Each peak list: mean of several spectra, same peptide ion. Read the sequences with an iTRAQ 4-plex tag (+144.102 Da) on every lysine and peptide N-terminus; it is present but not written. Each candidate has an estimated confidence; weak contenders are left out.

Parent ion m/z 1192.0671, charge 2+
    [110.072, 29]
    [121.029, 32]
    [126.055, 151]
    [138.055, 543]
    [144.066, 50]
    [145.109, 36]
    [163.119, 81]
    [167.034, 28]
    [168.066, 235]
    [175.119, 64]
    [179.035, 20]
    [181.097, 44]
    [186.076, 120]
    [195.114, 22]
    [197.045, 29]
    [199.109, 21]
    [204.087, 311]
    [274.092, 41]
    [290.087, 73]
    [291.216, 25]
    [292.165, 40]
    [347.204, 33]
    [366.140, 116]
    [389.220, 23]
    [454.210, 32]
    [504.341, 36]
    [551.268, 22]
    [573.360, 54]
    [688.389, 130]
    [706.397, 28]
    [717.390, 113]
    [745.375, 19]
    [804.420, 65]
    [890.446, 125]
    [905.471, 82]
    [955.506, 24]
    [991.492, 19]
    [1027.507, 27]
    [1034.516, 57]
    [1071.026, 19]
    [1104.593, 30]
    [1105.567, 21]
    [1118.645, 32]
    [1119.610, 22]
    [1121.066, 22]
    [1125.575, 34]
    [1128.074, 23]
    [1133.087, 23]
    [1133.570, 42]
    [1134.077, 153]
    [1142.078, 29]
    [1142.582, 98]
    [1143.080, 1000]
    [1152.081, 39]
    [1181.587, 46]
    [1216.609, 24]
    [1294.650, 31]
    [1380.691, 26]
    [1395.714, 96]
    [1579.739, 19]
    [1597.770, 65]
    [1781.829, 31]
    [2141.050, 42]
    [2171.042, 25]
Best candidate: SKS(ph)DSDTLFETSPSSVATR
ID confidence: 85%
Next best: SKSDS(ph)DTLFETSPSSVATR (10%)
Modifications: phosphorylation on S3
Elemental formula: C91[13C]6H160N25[15N]2O40P
Calculated mass: 2382.1196 Da
Matched intensity: 44%
Peaks accounted for under the best match:
* 175.119 = y1 +R
* 347.204 = y3 +AT
* 717.390 = y7
* 804.420 = y8 +S
* 905.471 = y9 +T
* 1034.516 = y10 +E
* 1181.587 = y11 +F
* 1294.650 = y12 +L
* 1395.714 = y13 +T
* 1597.770 = y15 +SD
* 504.341 = b2 +SK
* 1579.739 = b11
* 1781.829 = y17-H3PO4
* 1027.507 = y18-H3PO4^2+
* 573.360 = b3-H3PO4
* 688.389 = b4-H3PO4
* 890.446 = b6-H3PO4
* 991.492 = b7-H3PO4
* 1104.593 = b8-H3PO4
* 1380.691 = b10-H3PO4
* 1143.080 = p-H3PO4^2+
* 145.109 = intact tag

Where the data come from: The sample was taken from Mus musculus. Precursors were fragmented using HCD.